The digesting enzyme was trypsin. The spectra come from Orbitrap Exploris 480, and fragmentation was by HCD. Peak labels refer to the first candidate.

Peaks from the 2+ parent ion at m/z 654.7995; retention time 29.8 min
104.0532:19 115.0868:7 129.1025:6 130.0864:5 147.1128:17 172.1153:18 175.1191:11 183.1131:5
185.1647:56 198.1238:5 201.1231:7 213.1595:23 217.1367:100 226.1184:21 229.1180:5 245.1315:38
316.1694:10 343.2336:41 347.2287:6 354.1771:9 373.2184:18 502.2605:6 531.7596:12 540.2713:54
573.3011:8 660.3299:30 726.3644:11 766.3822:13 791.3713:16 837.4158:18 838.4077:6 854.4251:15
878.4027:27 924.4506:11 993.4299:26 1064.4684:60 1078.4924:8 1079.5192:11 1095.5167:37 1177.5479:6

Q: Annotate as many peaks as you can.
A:
217.1367,a(2)
1064.4684,y(10)
245.1315,b(2)
660.3299,y(6)
878.4027,y(8)
993.4299,y(9)
104.0532,Imm-M
373.2184,y(3)
791.3713,y(7)
175.1191,y(1)
316.1694,b(3)
573.3011,y(5)
502.2605,y(4)
1177.5479,y(11)

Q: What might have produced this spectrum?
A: MLADSMSAEPTR
Assignment confidence: 99%
Close rivals: none in contention

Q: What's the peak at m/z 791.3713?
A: The peak at m/z 791.3713 comes from y(7), that is, the last 7 residues (MSAEPTR), charge 1+.